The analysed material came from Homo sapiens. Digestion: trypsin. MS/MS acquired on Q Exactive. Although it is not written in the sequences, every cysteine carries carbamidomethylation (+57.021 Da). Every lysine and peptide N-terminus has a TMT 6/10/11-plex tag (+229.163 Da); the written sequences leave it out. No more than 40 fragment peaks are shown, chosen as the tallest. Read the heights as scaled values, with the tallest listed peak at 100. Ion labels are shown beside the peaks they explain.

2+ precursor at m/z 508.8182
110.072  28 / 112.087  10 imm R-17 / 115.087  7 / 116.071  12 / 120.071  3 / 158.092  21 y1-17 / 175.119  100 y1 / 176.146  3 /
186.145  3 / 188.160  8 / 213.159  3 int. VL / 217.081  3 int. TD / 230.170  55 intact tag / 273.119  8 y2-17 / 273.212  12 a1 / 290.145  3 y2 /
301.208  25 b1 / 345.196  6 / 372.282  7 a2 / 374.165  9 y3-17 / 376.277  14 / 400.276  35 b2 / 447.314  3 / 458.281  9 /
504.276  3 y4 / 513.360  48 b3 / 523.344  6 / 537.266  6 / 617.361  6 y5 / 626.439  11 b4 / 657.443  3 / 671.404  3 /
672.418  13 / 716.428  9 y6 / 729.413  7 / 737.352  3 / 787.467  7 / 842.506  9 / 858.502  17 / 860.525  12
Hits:
* AVLITDR, secure, 99%
Modifications: only the fixed ones
Calculated mass: 1015.6229 Da
Precursor error: -1.0 ppm
Cleavages seen: 6 of 6
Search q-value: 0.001
Taxon: Homo sapiens
Measured neutral mass: 1015.622 Da
Order not fixed by the main ion series: none